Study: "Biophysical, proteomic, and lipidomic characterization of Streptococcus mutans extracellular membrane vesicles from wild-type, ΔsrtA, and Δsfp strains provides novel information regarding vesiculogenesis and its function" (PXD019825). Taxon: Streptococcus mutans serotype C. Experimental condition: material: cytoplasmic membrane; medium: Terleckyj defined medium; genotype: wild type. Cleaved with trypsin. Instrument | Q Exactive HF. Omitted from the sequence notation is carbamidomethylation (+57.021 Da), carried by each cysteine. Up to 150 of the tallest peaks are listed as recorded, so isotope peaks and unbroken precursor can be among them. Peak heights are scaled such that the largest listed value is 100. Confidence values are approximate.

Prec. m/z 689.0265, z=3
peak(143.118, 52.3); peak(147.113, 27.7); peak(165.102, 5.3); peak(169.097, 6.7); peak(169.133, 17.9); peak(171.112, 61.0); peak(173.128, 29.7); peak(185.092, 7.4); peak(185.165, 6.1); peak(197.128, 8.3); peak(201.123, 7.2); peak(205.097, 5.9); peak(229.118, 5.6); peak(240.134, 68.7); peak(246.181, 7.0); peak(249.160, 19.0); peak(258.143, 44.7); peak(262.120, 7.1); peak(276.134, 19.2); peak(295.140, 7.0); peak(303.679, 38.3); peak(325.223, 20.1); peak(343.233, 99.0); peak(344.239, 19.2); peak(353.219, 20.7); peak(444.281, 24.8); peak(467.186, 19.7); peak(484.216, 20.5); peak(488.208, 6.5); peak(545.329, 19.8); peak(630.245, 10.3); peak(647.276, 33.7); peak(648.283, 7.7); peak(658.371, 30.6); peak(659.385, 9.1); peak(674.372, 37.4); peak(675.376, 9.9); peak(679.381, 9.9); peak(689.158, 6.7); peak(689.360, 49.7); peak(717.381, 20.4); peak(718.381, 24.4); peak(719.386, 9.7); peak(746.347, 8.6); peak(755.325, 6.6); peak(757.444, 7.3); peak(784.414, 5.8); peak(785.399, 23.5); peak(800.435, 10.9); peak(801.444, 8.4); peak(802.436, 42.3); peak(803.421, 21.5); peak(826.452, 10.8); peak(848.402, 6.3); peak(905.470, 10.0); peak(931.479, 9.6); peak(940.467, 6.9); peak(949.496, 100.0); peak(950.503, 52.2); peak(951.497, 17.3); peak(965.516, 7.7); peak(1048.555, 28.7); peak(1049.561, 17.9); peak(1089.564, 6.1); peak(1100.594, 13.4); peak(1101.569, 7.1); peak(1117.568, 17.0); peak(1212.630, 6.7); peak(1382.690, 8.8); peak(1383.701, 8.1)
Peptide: AVSIPSQGNYVFQETTPVK (confidence 99%)
PTMs: none; Theoretical neutral mass: 2064.0528 Da; Bonds covered: 12 of 18; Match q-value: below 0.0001; Neutral mass: 2064.058 Da
Fragment matches: 143.118 -> a2+ | 147.113 -> y1+ | 169.133 -> int. PV-CO | 171.112 -> b2+ | 173.128 -> int. SI-CO | 185.092 -> int. PS | 197.128 -> int. PV | 201.123 -> int. SI | 240.134 -> b3-H2O+ | 246.181 -> y2+ | 258.143 -> b3+ | 276.134 -> int. FQ | 325.223 -> y3-H2O+ | 343.233 -> y3+ | 344.239 -> y3+ isotope | 353.219 -> b4-H2O+ | 444.281 -> y4+ | 484.216 -> int. PSQGN | 545.329 -> y5+ | 647.276 -> int. PSQGNY | 648.283 -> int. PSQGNY isotope | 674.372 -> y6+ | 675.376 -> y6+ isotope | 784.414 -> y7-H2O+ | 785.399 -> y7-NH3+ | 802.436 -> y7+ | 931.479 -> y8-H2O+ | 949.496 -> y8+ | 950.503 -> y8+ isotope | 1048.555 -> y9+ | 1049.561 -> y9+ isotope | 1382.690 -> y12+ | 1383.701 -> y12+ isotope